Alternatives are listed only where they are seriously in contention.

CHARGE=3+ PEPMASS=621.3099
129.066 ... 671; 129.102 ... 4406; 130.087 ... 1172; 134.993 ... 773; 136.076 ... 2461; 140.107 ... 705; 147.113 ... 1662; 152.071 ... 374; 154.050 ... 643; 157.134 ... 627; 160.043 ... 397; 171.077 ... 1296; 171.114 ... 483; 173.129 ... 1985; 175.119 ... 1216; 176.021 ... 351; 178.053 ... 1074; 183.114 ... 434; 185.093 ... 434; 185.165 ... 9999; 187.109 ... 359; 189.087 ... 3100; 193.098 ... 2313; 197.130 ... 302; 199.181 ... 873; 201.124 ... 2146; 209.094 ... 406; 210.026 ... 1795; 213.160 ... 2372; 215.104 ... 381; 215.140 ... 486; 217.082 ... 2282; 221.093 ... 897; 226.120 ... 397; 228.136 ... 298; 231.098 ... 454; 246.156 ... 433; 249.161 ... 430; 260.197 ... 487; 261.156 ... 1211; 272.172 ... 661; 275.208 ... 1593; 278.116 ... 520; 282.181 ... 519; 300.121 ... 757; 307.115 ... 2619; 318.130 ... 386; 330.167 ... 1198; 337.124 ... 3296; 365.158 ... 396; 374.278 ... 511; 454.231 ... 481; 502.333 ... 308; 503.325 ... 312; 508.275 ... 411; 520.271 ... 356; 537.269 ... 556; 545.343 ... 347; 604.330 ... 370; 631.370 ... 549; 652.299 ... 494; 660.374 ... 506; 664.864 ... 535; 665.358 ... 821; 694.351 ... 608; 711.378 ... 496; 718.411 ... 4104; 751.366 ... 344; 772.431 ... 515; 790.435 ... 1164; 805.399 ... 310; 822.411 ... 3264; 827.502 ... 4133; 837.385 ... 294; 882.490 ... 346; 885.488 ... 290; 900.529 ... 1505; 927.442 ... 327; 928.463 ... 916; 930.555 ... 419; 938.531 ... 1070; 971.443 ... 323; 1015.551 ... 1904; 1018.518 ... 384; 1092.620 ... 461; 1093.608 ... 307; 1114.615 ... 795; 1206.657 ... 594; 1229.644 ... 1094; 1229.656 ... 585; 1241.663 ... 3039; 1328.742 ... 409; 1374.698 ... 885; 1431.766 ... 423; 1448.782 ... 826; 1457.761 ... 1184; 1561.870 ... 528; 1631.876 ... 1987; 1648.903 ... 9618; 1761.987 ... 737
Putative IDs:
#1 SESTEVDVDGNAIREIK	0.90
Chemical formula: C76H128N22O32 | Intensity explained: 18% | Backbone bonds with an ion: 11 of 16 | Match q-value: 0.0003 | Source protein: Low specificity L-threonine aldolase (GLY1, P37303) | Protein positions: 367-383 | Residues whose order the peaks leave open: S1-E2, G10-I13, R14-E15
Ions assigned: y1-18 (129.102), y1-17 (130.087), y1 (147.113), a2 (189.087), b2 (217.082), y2 (260.197), y9^2+ (508.275), y14^3+ (520.271), y4 (545.343), y12^2+ (664.864), y8 (900.529), y9 (1015.551), y10 (1114.615), y11 (1229.644), y13 (1457.761)

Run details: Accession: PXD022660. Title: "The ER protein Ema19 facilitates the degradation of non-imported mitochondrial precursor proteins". The study covers Chlamydomonas reinhardtii and Saccharomyces cerevisiae. Sample conditions: material: cell lysate; medium: full medium with 2% glucose; extract: GFP-Trap co-immunoprecipitation, on-bead tryptic digest. Protease used: trypsin. The experiment used Q Exactive HF as its mass spectrometer. Fragment m/z values are singly charged equivalents where a charge could be assigned, and as recorded otherwise.